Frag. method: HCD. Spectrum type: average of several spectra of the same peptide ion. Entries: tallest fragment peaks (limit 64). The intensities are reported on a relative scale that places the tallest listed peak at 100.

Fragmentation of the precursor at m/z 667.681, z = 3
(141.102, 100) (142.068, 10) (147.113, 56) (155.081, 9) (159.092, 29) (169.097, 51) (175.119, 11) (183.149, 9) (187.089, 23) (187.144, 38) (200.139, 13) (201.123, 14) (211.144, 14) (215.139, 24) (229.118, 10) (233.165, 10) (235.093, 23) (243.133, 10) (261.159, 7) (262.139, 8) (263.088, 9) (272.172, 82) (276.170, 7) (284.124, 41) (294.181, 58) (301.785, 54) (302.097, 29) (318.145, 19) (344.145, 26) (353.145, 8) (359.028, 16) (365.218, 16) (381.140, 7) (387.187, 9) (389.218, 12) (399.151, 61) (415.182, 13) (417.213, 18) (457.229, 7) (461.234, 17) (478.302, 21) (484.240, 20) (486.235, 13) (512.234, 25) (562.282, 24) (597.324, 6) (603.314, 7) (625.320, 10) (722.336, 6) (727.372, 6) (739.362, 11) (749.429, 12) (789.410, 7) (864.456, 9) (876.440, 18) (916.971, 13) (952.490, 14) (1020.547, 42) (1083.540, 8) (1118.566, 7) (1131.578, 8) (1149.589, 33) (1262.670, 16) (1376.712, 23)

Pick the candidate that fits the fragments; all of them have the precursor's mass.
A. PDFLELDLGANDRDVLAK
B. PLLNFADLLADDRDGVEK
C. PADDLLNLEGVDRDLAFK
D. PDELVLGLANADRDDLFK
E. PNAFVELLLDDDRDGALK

Answer: C, PADDLLNLEGVDRDLAFK. b and y ions with a match: 2 for A, 3 for B, 18 for C, 3 for D and 2 for E.

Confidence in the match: firm, 99%
Peak identities: y1 = 147.113, y2 = 294.181, y3 = 365.218, y4 = 478.302, y6 = 749.429, y7 = 864.456, y9 = 1020.547, y10 = 1149.589, y11 = 1262.670, y12 = 1376.712, y16^2 = 916.971, y17^2 = 952.490, b2 = 169.097, b3 = 284.124, b4 = 399.151, b5 = 512.234, b6 = 625.320, b7 = 739.362, y2-H2O = 276.170, y10-H2O = 1131.578, b4-H2O = 381.140, b7-NH3 = 722.336, a2 = 141.102, a5 = 484.240, a6 = 597.324, int(DL-CO) = 201.123, int(LE-CO) = 215.139, int(DL) = 229.118, int(LE) = 243.133, int(ADD) = 302.097, int(DDL) = 344.145, int(ADDL) = 415.182, int(DDLL) = 457.229, int(VDRD) = 486.235